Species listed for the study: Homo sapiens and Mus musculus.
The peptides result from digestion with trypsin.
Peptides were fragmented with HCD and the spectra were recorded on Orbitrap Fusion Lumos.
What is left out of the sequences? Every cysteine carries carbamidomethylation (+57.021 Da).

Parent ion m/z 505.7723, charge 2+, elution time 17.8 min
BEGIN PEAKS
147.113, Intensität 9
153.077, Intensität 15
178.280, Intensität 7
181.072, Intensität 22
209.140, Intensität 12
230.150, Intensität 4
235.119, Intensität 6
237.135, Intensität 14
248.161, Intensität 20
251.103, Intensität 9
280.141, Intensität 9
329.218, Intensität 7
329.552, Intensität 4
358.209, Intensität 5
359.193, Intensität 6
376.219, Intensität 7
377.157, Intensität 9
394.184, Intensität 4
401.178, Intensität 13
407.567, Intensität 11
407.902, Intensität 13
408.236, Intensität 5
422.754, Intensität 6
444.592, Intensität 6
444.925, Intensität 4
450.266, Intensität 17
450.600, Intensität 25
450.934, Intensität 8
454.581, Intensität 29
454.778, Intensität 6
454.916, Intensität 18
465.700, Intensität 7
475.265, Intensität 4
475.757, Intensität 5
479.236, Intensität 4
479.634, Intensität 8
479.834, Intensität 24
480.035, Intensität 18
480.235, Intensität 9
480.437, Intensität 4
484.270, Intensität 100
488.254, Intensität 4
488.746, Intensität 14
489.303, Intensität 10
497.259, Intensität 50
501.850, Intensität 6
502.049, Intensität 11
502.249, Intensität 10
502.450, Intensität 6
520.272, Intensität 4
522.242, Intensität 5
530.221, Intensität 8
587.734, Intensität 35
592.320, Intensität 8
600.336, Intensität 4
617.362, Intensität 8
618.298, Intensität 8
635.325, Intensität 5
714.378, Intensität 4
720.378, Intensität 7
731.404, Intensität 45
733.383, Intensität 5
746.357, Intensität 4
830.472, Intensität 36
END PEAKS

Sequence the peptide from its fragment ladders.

The precursor at m/z 505.7723 with charge 2+ has a neutral mass of 1009.530 Da.

y fragments, read from the C-terminus, starting with one water and one proton (19.018):
y1 147.113: +128.095 = K
y2 248.161: +101.048 = T
y3 376.219: +128.058 = Q
y4 489.303: +113.084 = L/I
y5 617.362: +128.059 = Q
y6 731.404: +114.042 = N
y7 830.472: +99.068 = V
Between the last y ion and the whole peptide (MH+): 180.07 = H with the terminal +43.01

b ladder as read from the N-terminus, with a proton (1.007) as the base:
b1 181.072: +180.065 = H with the terminal +43.01
b2 280.141: +99.069 = V
b3 394.184: +114.043 = N
b4 522.242: +128.058 = Q
b5 635.325: +113.083 = L/I
Taking water and the last b ion from MH+ leaves 357.20 = a gap, left open

The peptide matched here is (carb)-HVNQLQTK; its mass is calculated as 1009.530 Da. Caveat: nothing in these steps tells L from I.

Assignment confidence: fairly confident
Interpreted peaks: y1 at 147.113; a1 at 153.077; b1 at 181.072; y2-H2O at 230.150; y2 at 248.161; b2 at 280.141; y3-H2O at 358.209; y3-NH3 at 359.193; y3 at 376.219; b3-NH3 at 377.157; b3 at 394.184; y4 at 489.303; parent-NH3^2 at 497.259; b4 at 522.242; y5-NH3 at 600.336; y5 at 617.362; b5-NH3 at 618.298; b5 at 635.325; y6-NH3 at 714.378; y6 at 731.404; b6-NH3 at 746.357; y7 at 830.472